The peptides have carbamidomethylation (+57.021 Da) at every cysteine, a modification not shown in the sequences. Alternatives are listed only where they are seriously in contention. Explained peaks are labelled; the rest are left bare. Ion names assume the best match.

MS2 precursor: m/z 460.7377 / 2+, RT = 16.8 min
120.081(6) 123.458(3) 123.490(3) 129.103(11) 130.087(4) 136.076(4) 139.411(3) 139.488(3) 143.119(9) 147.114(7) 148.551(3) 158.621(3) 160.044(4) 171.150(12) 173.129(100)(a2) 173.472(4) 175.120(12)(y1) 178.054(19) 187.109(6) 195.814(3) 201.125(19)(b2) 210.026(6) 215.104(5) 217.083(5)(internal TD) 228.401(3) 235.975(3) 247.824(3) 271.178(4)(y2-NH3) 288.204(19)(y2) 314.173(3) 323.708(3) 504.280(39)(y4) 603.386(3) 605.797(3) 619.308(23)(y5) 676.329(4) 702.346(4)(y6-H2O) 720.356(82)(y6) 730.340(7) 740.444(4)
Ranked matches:
  SLTDSELR, 0.99
PTMs: none | Chemical formula: C37H65N11O16 | Theoretical neutral mass: 919.4611 Da | Share of listed intensity explained: 67% | Backbone bonds with an ion: 5 of 7 | Protein match: Protein translocase subunit SecA (secA, Q1PUK6) | Measured neutral mass: 919.461 Da

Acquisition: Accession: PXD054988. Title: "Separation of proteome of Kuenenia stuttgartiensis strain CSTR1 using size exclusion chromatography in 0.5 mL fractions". The sample material stems from Candidatus Kuenenia stuttgartensis. Conditions of this sample: run type: fraction series; strain: CSTR1; material: cell extract; extract: size exclusion fraction F18 (0.5 mL); fraction: F18. Digestion protease: trypsin. Setup: Orbitrap Fusion, HCD.